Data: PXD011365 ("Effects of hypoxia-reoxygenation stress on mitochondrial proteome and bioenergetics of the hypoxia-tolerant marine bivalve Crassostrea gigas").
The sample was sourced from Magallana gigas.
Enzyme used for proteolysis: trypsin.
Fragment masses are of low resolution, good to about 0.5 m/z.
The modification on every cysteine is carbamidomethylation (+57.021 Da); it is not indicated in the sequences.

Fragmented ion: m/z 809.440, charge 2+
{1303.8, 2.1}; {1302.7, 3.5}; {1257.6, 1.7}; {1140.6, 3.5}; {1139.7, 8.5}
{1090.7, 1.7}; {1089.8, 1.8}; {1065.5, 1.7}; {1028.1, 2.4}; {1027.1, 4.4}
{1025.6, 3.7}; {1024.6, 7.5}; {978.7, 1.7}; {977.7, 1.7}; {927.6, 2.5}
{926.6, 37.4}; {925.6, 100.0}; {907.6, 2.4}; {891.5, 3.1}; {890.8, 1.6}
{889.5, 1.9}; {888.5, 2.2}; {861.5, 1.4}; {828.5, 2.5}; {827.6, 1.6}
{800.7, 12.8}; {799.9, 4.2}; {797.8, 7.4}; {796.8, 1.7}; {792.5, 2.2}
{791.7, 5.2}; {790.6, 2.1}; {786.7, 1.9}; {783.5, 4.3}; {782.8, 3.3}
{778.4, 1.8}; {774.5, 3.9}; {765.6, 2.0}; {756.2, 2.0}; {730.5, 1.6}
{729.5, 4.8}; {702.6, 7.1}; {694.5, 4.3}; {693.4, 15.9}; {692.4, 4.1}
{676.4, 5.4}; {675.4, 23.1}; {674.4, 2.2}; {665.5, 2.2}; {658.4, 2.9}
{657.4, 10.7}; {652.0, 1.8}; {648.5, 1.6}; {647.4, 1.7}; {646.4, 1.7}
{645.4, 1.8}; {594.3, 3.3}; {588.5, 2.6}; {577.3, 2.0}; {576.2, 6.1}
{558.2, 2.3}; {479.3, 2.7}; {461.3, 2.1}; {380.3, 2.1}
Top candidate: TLTYDVPPQEILTK
Assignment confidence: high
Calculated monoisotopic mass: 1616.8661 Da
Share of listed intensity explained: 67%
Bond coverage: 6 of 13
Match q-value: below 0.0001
Order taken from the database: T1-L2, P8-K14
Fragment matches:
461.3	b4-H2O
479.3	b4
576.2	b5-H2O
594.3	b5
665.5	a6
675.4	b6-H2O
693.4	b6
694.5	b6 isotope
702.6	y12++
800.7	p-H2O++
828.5	y7
907.6	y8-H2O
925.6	y8
926.6	y8 isotope
1024.6	y9
1025.6	y9 isotope
1139.7	y10
1140.6	y10 isotope
1302.7	y11
1303.8	y11 isotope